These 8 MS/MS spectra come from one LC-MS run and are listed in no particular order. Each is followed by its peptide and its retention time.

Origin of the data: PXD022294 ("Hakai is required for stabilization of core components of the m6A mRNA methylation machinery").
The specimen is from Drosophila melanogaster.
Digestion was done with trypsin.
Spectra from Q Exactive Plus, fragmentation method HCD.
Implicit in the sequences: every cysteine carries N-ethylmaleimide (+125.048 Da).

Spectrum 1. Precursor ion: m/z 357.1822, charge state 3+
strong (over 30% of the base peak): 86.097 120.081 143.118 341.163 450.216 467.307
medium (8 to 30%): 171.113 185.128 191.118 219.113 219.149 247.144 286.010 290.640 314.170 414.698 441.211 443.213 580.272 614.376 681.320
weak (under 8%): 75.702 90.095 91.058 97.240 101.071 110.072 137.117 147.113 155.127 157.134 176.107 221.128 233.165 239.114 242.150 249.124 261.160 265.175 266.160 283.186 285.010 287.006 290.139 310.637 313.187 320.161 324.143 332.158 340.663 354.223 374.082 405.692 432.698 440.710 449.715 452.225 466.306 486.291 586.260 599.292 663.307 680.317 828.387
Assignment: GLAFTHEER(+10.01) (99%)
Assignments: 185.13: y1, 314.17: y2, 443.21: y3, 580.27: y4, 290.64: y4²⁺, 681.32: y5, 341.16: y5²⁺, 828.39: y6, 414.70: y6²⁺, 450.22: y7²⁺, 171.11: b2, 242.15: b3, 663.31: y5-H2O, 332.16: y5-H2O²⁺, 405.69: y6-H2O²⁺, 441.21: y7-H2O²⁺, 143.12: a2, 191.12: AF-CO internal, 219.11: AF internal, 221.13: FT-CO internal, 239.11: TH internal, 249.12: FT internal, 320.16: AFT internal, 86.10: immonium L/I, 110.07: immonium H, 120.08: immonium F
Eluted at 33.0 min

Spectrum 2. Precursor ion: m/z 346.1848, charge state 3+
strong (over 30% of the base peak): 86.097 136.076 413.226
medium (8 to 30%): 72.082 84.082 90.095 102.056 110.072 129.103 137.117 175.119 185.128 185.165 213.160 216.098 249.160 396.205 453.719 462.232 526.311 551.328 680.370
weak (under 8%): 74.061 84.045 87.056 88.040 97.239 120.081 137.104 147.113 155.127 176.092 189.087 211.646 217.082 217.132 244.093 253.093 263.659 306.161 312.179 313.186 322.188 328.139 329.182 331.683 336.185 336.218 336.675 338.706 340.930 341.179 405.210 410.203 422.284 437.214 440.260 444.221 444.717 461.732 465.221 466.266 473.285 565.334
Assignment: INEEETK(+8.01)R(+10.01) (99%)
Assignments: 185.13: y1, 422.28: y3, 211.65: y3²⁺, 551.33: y4, 680.37: y5, 405.21: y6²⁺, 462.23: y7²⁺, 331.68: y5-H2O²⁺, 396.21: y6-H2O²⁺, 453.72: y7-NH3²⁺, 329.18: a3, 74.06: immonium T, 84.05: immonium E-H2O, 86.10: immonium L/I, 87.06: immonium N, 102.06: immonium E
Eluted at 10.0 min

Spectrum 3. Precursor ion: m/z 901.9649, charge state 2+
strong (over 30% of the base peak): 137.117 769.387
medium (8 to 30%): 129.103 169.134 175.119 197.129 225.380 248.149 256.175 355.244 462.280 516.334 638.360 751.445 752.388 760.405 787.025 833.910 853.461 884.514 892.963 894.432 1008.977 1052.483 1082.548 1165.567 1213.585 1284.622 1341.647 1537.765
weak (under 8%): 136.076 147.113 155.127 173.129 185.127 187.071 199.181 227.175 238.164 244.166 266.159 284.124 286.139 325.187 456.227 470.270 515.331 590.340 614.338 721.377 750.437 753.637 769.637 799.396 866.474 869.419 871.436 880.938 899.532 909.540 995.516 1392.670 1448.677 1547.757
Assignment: K(+8.01)EPVGAMSEDLPADVTK(+8.01) (99%)
Assignments: 155.13: y1, 256.18: y2, 355.24: y3, 470.27: y4, 638.36: y6, 751.45: y7, 866.47: y8, 995.52: y9, 1082.55: y10, 1213.59: y11, 1284.62: y12, 1341.65: y13, 1537.77: y15, 769.39: y15²⁺, 833.91: y16²⁺, 266.16: b2, 462.28: b4, 590.34: b6, 721.38: b7, 1052.48: b10, 1165.57: b11, 1448.68: b14, 1547.76: b15, 137.12: y1-H2O, 248.15: b2-H2O, 238.16: a2, 892.96: p-H2O²⁺, 169.13: PV-CO internal, 187.07: AD internal, 197.13: PV internal, 284.12: PAD internal, 286.14: ADV internal, 325.19: PVGA internal, 456.23: PVGAM internal
Eluted at 71.8 min

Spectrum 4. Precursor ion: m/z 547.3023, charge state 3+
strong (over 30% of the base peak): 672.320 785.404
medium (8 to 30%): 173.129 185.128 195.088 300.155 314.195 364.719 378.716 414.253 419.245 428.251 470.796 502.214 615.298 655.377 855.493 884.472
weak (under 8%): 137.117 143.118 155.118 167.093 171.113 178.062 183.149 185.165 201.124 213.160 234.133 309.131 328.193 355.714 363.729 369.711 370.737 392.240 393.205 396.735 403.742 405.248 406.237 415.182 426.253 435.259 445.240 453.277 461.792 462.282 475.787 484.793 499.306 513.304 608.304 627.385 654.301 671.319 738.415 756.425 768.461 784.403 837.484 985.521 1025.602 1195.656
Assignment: GHNK(+8.01)PITVLGLSDDR(+10.01) (99%)
Assignments: 185.13: y1, 300.16: y2, 415.18: y3, 502.21: y4, 615.30: y5, 672.32: y6, 785.40: y7, 393.21: y7²⁺, 884.47: y8, 985.52: y9, 1195.66: y11, 195.09: b2, 309.13: b3, 445.24: b4, 655.38: b6, 328.19: b6²⁺, 756.43: b7, 378.72: b7²⁺, 855.49: b8, 428.25: b8²⁺, 484.79: b9²⁺, 1025.60: b10, 513.30: b10²⁺, 738.42: b7-H2O, 369.71: b7-H2O²⁺, 837.48: b8-H2O, 419.25: b8-H2O²⁺, 475.79: b9-H2O²⁺, 167.09: a2, 627.39: a6, 143.12: LG-CO internal, 171.11: LG internal, 173.13: TV-CO internal, 185.17: VL-CO internal, 201.12: TV internal, 213.16: VL internal
Eluted at 58.3 min

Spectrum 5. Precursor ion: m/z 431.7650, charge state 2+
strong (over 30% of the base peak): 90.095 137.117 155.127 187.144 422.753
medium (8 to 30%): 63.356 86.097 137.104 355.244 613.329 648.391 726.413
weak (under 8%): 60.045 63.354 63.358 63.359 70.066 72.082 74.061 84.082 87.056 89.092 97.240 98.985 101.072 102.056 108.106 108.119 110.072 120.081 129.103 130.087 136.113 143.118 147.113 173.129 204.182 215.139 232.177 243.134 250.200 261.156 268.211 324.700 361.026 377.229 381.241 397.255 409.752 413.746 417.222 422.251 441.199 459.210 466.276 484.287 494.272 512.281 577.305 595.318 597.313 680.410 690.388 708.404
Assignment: K(+8.01)IESLEK(+8.01) (95%)
Assignments: 155.13: y1, 397.26: y3, 484.29: y4, 613.33: y5, 726.41: y6, 250.20: b2, 466.28: b4, 708.40: b6, 137.12: y1-H2O, 595.32: y5-H2O, 690.39: b6-H2O, 680.41: a6, 459.21: ESLE internal, 60.05: immonium S, 86.10: immonium L/I, 102.06: immonium E
Eluted at 18.3 min

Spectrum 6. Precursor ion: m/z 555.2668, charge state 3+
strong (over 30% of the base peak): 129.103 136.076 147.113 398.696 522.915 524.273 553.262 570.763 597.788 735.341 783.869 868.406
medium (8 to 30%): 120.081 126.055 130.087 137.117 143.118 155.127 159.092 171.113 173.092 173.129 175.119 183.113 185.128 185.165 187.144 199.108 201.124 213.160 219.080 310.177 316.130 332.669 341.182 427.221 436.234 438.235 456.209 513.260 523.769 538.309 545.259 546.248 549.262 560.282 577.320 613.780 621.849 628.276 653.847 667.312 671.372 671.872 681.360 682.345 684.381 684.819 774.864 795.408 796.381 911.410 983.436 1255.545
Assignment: PPTLDTGADDKDQYK (99%)
Assignments: 147.11: y1, 310.18: y2, 438.24: y3, 553.26: y4, 681.36: y5, 341.18: y5²⁺, 796.38: y6, 398.70: y6²⁺, 911.41: y7, 456.21: y7²⁺, 570.76: y10²⁺, 1255.55: y11, 628.28: y11²⁺, 684.82: y12²⁺, 735.34: y13²⁺, 783.87: y14²⁺, 522.92: y14³⁺, 524.27: b5, 682.35: b7, 868.41: b9, 983.44: b10, 613.78: b12²⁺, 129.10: y1-H2O, 130.09: y1-NH3, 332.67: y5-NH3²⁺, 774.86: y14-H2O²⁺, 549.26: p-H2O³⁺, 171.11: PT-CO internal, 199.11: PT internal, 427.22: PTLD internal, 136.08: immonium Y
Eluted at 41.2 min

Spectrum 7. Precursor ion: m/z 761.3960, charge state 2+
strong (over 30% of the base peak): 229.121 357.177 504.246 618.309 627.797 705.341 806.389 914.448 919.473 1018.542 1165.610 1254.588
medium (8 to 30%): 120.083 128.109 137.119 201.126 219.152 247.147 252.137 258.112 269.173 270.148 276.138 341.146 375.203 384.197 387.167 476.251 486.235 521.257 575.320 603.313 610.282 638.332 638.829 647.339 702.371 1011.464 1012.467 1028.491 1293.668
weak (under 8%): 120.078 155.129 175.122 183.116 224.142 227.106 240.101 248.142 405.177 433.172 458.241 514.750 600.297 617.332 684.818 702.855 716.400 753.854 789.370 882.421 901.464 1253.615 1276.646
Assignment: VEQFVLTSPHDNK(+8.01) (99%)
Assignments: 155.13: y1, 269.17: y2, 384.20: y3, 521.26: y4, 618.31: y5, 705.34: y6, 806.39: y7, 919.47: y8, 1018.54: y9, 1165.61: y10, 1293.67: y11, 647.34: y11²⁺, 229.12: b2, 357.18: b3, 504.25: b4, 603.31: b5, 716.40: b6, 1253.62: b11, 600.30: y5-H2O, 789.37: y7-NH3, 901.46: y8-H2O, 1276.65: y11-NH3, 638.33: y11-H2O²⁺, 638.83: y11-NH3²⁺, 702.86: y12-H2O²⁺, 486.24: b4-H2O, 201.13: a2, 476.25: a4, 575.32: a5, 375.20: QFV internal, 387.17: EQF-H2O internal, 405.18: EQF internal, 120.08: immonium F
Eluted at 56.4 min

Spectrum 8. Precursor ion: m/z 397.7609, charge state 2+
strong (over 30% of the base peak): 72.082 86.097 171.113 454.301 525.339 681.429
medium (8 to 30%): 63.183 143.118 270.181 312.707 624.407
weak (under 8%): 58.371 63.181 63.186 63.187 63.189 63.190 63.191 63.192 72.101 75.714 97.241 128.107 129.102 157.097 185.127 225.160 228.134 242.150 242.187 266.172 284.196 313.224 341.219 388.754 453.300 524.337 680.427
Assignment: LGVAGLVR(+10.01) (99%)
Assignments: 185.13: y1, 284.20: y2, 454.30: y4, 525.34: y5, 624.41: y6, 312.71: y6²⁺, 681.43: y7, 171.11: b2, 270.18: b3, 341.22: b4, 143.12: a2, 242.19: a3, 313.22: a4, 388.75: p-H2O²⁺, 129.10: GV-CO internal, 157.10: GV internal, 228.13: GVA internal, 242.15: AGL internal, 72.08: immonium V, 86.10: immonium L/I
Eluted at 67.7 min